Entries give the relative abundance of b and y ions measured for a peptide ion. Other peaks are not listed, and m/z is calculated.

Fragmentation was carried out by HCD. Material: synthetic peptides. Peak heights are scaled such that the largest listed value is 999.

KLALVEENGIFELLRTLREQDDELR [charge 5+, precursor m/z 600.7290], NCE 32
175.12 70 y_1
263.19 20 b_5^2
288.20 140 y_2
313.22 30 b_3
417.25 40 y_3
426.31 200 b_4
477.77 20 b_9^2
515.28 20 y_12^3
525.38 180 b_5
532.27 40 y_4
552.97 50 y_13^3
595.99 120 y_14^3
645.01 999 y_15^3
654.42 70 b_6
682.70 120 y_16^3
701.71 390 y_17^3
739.73 330 y_18^3
782.74 160 y_19^3
825.75 60 y_20^3
954.53 50 b_9

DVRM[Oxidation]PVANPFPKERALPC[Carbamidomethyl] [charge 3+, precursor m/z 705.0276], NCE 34
179.05 220 y_1
215.10 30 b_2
259.62 40 b_4^2
276.10 559 y_2
308.15 20 b_5^2
357.68 80 b_6^2
371.20 40 b_3
389.19 10 y_3
393.20 70 b_7^2
437.23 20 y_7^2
450.22 120 b_8^2
485.76 180 y_8^2
498.75 70 b_9^2
518.24 90 b_4
559.29 20 y_9^2
607.82 50 y_10^2
616.32 50 y_5
664.84 10 y_11^2
700.36 10 y_12^2
714.36 70 b_6
745.37 70 y_6
785.40 120 b_7
798.42 10 y_14^2
862.95 10 b_15^2
873.46 120 y_7
899.44 470 b_8
919.49 30 b_16^2
970.51 999 y_8
1117.58 60 y_9
1143.56 20 b_10
1214.64 80 y_10
1328.68 10 y_11

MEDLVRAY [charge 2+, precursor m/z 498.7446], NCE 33
182.08 519 y_1
253.12 30 y_2
261.09 180 b_2
376.12 130 b_3
409.22 130 y_3
489.20 90 b_4
508.29 230 y_4
621.37 310 y_5
736.40 999 y_6
865.44 549 y_7

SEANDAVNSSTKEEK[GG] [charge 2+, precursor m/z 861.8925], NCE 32
217.08 509 b_2
261.16 350 y_1
288.12 180 b_3
390.20 80 y_2
402.16 80 b_4
517.19 180 b_5
519.24 50 y_3
588.23 130 b_6
647.34 270 y_4
661.32 30 y_11^2
687.29 70 b_7
718.34 20 y_12^2
748.38 190 y_5
753.86 50 y_13^2
818.38 30 y_14^2
835.42 250 y_6
888.37 20 b_9
922.45 430 y_7
1036.49 999 y_8
1135.56 490 y_9
1206.60 260 y_10
1321.62 150 y_11
1333.59 60 b_13
1435.67 70 y_12
1462.63 90 b_14
1506.70 30 y_13

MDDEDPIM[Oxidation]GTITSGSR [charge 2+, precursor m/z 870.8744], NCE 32
175.12 90 y_1
247.07 250 b_2
262.15 30 y_2
319.17 160 y_3
362.10 350 b_3
406.20 250 y_4
463.22 50 y_9^2
491.14 160 b_4
507.25 370 y_5
519.77 40 y_10^2
568.29 809 y_11^2
606.17 360 b_5
620.34 290 y_6
625.81 90 y_12^2
703.22 60 b_6
721.38 150 y_7
778.41 939 y_8
816.31 110 b_7
925.44 689 y_9
963.34 40 b_8
1038.52 150 y_10
1135.58 999 y_11
1250.60 190 y_12
1379.65 20 y_13

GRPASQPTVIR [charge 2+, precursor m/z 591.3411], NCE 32
175.12 320 y_1
214.13 430 b_2
288.20 20 y_2
347.69 20 b_7^2
382.22 10 b_4
387.27 10 y_3
398.21 50 b_8^2
447.74 30 b_9^2
469.25 20 b_5
484.78 240 y_9^2
562.83 30 y_10^2
585.37 190 y_5
597.31 130 b_6
713.43 50 y_6
795.41 70 b_8
800.46 140 y_7
871.50 70 y_8
894.48 160 b_9
968.55 999 y_9
1007.56 160 b_10

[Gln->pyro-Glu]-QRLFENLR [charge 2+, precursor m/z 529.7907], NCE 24
175.12 569 y_1
268.14 999 b_2
288.20 100 y_2
381.22 110 b_3
386.19 70 b_6^2
402.25 759 y_3
528.29 80 b_4
531.29 430 y_4
657.34 619 b_5
678.36 310 y_5
771.38 260 b_6
791.44 759 y_6
884.46 410 b_7

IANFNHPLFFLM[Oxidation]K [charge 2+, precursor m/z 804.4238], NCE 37
147.11 566 y_1
185.13 577 b_2
294.15 999 y_2
299.17 677 b_3
407.23 289 y_3
446.24 155 b_4
454.24 89 b_8^2
554.30 133 y_4
560.28 155 b_5
697.34 943 b_6
794.39 178 b_7
907.48 300 b_8
911.51 344 y_7
1048.56 33 y_8
1054.55 599 b_9
1201.62 477 b_10
1314.70 100 b_11

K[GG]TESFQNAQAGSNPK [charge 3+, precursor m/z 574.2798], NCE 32
147.11 30 y_1
244.17 370 y_2
344.19 90 b_2
351.18 10 y_7^2
354.17 40 b_5^2
358.21 90 y_3
386.70 10 y_8^2
418.20 90 b_6^2
445.24 80 y_4
473.24 110 b_3
475.22 120 b_7^2
502.26 599 y_5
510.74 130 b_8^2
560.27 300 b_4
573.30 999 y_6
610.29 20 b_10^2
689.32 130 y_13^2
701.36 450 y_7
707.34 370 b_5
772.39 170 y_8
835.39 250 b_6
886.44 150 y_9
949.44 80 b_7
1020.47 50 b_8